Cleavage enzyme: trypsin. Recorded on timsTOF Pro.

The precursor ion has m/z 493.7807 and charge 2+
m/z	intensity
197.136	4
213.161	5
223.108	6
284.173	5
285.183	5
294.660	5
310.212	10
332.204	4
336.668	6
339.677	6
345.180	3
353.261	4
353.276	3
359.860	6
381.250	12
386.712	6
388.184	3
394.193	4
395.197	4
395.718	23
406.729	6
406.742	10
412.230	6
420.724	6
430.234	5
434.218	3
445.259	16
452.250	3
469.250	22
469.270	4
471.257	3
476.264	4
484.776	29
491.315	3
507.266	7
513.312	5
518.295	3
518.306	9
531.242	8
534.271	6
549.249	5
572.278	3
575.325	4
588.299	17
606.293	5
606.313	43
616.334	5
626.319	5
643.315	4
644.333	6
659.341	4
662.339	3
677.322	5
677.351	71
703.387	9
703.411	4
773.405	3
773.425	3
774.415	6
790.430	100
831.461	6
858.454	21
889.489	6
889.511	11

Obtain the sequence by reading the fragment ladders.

A neutral mass of 985.547 Da follows from the precursor at m/z 493.7807 with charge 2+.

y ions, from the C-terminus, starting at water plus a proton (19.018):
y2 284.173: +265.155 = a gap that may be H + K (this step gives no order)
y3 412.230: +128.057 = Q
y4 469.250: +57.020 = G
y5 606.313: +137.063 = H
y6 677.351: +71.038 = A
y7 790.430: +113.079 = L/I
y8 889.511: +99.081 = V
End of the y ladder to MH+: 97.04 = P

b fragments, read from the N-terminus, starting with one proton (1.007):
b? 310.212: +309.205 = a gap of unknown composition
b? 381.250: +71.038 = A
b? 518.306: +137.056 = H
b? 575.325: +57.019 = G
b? 703.387: +128.062 = Q
Step from the final b ion to the whole peptide (MH+ - H2O): 265.16 = a gap that may be H + K (this step gives no order)

Reading, N- to C-terminus: PVLAHGQ[265.155] (unresolved stretches are given as masses). Read L as L or I.

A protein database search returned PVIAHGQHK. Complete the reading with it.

265.155: HK, 265.154 by calculation
Peptide mass: 985.546 Da (calculated).

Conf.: almost certain, 99%
Fragment ions: y7 at 790.430 | y6 at 677.351 | y5 at 606.313 | precursor-H2O^2+ at 484.776 | y7^2+ at 395.718 | y4 at 469.250 | y8^2+ at 445.259 | b4 at 381.250 | y8 at 889.511 | b3 at 310.212 | b5 at 518.306 | b7 at 703.387 | y3 at 412.230 | b8^2+ at 420.724 | y2 at 284.173 | internal VI at 213.161 | b6 at 575.325 | y3-NH3 at 395.197 | y7-NH3 at 773.405